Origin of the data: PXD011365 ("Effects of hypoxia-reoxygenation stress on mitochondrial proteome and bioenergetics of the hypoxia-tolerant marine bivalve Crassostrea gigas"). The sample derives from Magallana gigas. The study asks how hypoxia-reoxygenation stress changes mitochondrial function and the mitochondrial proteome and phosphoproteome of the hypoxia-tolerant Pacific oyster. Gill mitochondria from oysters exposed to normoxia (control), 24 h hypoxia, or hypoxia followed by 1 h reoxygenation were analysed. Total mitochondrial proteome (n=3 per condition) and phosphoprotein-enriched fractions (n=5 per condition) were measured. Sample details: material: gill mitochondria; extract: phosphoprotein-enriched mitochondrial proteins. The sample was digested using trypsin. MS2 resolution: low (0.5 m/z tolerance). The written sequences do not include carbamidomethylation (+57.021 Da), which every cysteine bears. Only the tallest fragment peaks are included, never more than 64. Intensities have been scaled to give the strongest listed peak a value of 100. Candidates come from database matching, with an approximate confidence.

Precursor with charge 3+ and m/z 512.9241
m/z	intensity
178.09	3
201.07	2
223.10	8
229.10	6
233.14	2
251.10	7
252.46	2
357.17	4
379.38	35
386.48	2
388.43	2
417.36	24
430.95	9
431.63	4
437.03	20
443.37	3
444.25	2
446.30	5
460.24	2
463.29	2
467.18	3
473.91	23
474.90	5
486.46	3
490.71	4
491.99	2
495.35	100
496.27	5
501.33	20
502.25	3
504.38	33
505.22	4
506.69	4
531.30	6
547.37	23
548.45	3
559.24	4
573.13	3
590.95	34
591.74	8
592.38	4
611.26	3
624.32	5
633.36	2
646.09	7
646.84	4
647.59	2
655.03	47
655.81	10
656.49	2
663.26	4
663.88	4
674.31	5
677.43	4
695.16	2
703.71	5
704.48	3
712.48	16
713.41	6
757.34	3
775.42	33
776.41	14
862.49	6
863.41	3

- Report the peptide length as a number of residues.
  13 residues.

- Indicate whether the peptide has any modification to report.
  No, there is none to report.

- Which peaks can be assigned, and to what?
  {"201.07": "a2", "229.10": "b2", "357.17": "b3", "417.36": "y7 2+", "430.95": "b7 2+", "437.03": "y11 3+", "473.91": "y8 2+", "547.37": "y9 2+", "590.95": "y10 2+", "655.03": "y11 2+", "677.43": "y6", "712.48": "y12 2+"}

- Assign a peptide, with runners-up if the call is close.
  LDQSFIRPCTSGR (prob. 0.99)